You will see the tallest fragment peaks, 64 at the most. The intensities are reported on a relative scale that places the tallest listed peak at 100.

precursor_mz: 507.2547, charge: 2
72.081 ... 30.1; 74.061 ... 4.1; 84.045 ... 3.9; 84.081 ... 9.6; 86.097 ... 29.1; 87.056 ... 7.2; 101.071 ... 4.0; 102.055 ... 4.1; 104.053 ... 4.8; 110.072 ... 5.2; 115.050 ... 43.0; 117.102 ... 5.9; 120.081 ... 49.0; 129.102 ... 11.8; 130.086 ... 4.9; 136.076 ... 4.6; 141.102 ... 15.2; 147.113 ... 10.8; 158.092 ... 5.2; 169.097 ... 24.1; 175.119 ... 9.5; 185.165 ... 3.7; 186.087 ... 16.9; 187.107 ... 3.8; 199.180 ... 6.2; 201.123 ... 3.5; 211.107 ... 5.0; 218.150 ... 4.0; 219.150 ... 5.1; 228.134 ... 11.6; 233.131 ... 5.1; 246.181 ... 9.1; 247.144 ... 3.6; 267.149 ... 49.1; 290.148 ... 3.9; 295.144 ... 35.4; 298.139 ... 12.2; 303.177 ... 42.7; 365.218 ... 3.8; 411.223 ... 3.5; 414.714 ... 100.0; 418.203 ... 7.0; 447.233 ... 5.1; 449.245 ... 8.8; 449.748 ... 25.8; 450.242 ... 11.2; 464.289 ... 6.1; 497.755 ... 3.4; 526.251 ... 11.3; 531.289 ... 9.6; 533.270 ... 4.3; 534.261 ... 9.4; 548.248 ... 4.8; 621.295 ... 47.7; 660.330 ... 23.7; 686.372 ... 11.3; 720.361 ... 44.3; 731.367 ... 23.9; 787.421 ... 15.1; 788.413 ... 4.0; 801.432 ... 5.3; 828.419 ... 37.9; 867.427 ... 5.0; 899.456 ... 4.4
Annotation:
  175.119 y1+
  303.177 y2+
  418.203 y3+
  531.289 y4+
  660.330 y5+
  731.367 y6+
  828.419 y7+
  414.714 y7++
  899.456 y8+
  115.050 b1+
  186.087 b2+
  87.056 a1+
  158.092 a2+
  298.139 PAE internal
  411.223 PAEI internal
  526.251 PAEID internal
  84.045 immonium E-H2O
  86.097 immonium L/I
  101.071 immonium Q
  102.055 immonium E
Best hit: (carb)-AAPAEIDQR 0.99
Error: +1.1 ppm; Matched intensity: 42%; Cleavages seen: 8 of 8; Source protein: DNA-binding protein SATB2 (SATB2, Q9UPW6); Order taken from the database: none

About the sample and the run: Species: Homo sapiens. Recorded for this sample: strain: U2OS; treatment: untreated; time: 0 h; extract: His10-SUMO-2 conjugate purification (denaturing). Proteins were subjected to digestion with trypsin. Precursor fragmentation: HCD.